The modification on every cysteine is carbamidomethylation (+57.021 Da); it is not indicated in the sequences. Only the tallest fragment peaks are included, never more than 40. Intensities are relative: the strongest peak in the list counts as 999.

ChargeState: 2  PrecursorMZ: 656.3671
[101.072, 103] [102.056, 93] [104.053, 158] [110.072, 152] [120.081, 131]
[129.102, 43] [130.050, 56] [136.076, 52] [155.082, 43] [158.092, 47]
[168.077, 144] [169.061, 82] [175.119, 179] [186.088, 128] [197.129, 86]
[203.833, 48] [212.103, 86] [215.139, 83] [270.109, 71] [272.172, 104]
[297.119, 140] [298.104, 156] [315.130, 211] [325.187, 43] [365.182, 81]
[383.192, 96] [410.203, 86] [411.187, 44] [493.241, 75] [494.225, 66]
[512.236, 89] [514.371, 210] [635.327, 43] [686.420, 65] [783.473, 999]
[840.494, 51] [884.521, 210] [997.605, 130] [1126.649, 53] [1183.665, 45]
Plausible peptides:
1. QGELTPGDIILR [99%]
PTMs: none | Elemental formula: C57H98N16O19 | Monoisotopic mass: 1310.7194 Da | Intensity explained: 75% | Order not fixed by the main ion series: G7-D8
Peak identities:
101.07	a1
102.06	imm. E
155.08	int(PG)
158.09	a2
168.08	b2-H2O
169.06	b2-NH3
175.12	y1
186.09	b2
197.13	int(LT-H2O)
215.14	int(LT)
270.11	int(PGD)
297.12	b3-H2O
298.10	b3-NH3
315.13	b3
383.19	int(PGDI)
410.20	b4-H2O
411.19	b4-NH3
512.24	b5-NH3
514.37	y4
686.42	y6
783.47	y7
884.52	y8
997.61	y9
1126.65	y10
1183.67	y11

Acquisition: The proteins were cleaved with trypsin. Note that the instrument was Q Exactive.